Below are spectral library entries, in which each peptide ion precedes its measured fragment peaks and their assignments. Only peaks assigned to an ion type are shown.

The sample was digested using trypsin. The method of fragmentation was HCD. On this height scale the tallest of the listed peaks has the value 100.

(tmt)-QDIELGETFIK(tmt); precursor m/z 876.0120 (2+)
120.082 8 F immonium
230.173 94 intact tag
330.237 20 a(1)
358.232 29 b(1)
376.280 56 y(1)
473.261 100 b(2)
489.365 18 y(2)
558.351 6 a(3)
586.346 22 b(3)
636.436 11 y(3)
687.395 9 a(4)
715.390 40 b(4)
737.485 11 y(4)
828.476 13 b(5)
885.499 7 b(6)
923.551 12 y(6)
924.552 14 y(6) 13C
1014.542 10 b(7)
1015.546 11 b(7) 13C
1036.637 7 y(7)
1115.595 6 b(8)
1116.593 8 b(8) 13C
1165.680 5 y(8)
1376.755 4 y(10)-NH3
Assignment confidence: 99%

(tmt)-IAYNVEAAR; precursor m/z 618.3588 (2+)
102.056 7 E immonium
136.077 9 Y immonium
158.094 11 y(1)-NH3
175.121 33 y(1)
230.172 100 intact tag
315.262 13 a(1)
317.196 15 y(3)
343.257 14 b(1)
349.154 6 internal-AYN
414.296 15 b(2)
577.360 11 b(3)
691.404 23 b(4)
790.470 7 b(5)
893.453 14 y(8)
919.518 6 b(6)
Assignment confidence: 99%

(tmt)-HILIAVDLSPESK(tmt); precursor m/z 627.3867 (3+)
110.072 8 H immonium
199.108 6 internal-PE-CO
227.104 7 internal-PE
230.172 30 intact tag
297.203 16 b(3)^2+
336.201 7 y(4)-H2O^2+
345.208 59 y(4)^2+
353.747 25 b(4)^2+
367.233 14 b(1)
376.278 17 y(1)
388.725 12 y(5)^2+
389.267 37 b(5)^2+
438.801 7 b(6)^2+
445.297 6 y(2)-H2O
463.312 32 y(2)
480.317 24 b(2)
496.315 73 b(7)^2+
592.353 16 y(3)
593.404 42 b(3)
596.374 11 b(9)^2+
621.383 10 parent-H2O^3+
689.408 100 y(4)
706.487 25 b(4)
776.440 27 y(5)
777.526 23 b(5)
876.594 12 b(6)
991.623 27 b(7)
Assignment confidence: 99%

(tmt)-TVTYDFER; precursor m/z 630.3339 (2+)
112.088 6 R-NH3 immonium
120.082 36 F immonium
136.077 16 Y immonium
158.094 11 y(1)-NH3
175.121 51 y(1)
230.172 100 intact tag
287.137 7 y(2)-NH3
303.225 8 a(1)
331.221 20 b(1)
380.148 6 internal-TYD
430.291 13 b(2)
451.235 45 y(3)
531.340 16 b(3)
809.433 39 b(5)
Assignment confidence: 98%

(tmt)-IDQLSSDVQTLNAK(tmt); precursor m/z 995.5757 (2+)
228.136 3 internal-VQ
230.172 100 intact tag
244.094 5 internal-DQ
315.262 23 a(1)
343.257 21 b(1)
357.180 3 internal-DQL
376.279 28 y(1)
447.318 21 y(2)
458.286 72 b(2)
544.338 3 y(3)-NH3
558.349 12 a(3)
561.361 22 y(3)
586.345 33 b(3)
671.435 9 a(4)
674.446 11 y(4)
699.431 18 b(4)
758.472 4 y(5)-NH3
768.452 3 b(5)-H2O
775.494 10 y(5)
786.462 10 b(5)
873.496 4 b(6)
886.528 4 y(6)-NH3
903.553 6 y(6)
986.569 4 parent-H2O^2+
987.067 11 parent-NH3^2+
988.525 38 b(7)
1002.625 10 y(7)
1087.596 11 b(8)
1117.653 3 y(8)
1204.693 3 y(9)
1215.655 7 b(9)
1291.720 8 y(10)
1316.696 4 b(10)
Assignment confidence: 99%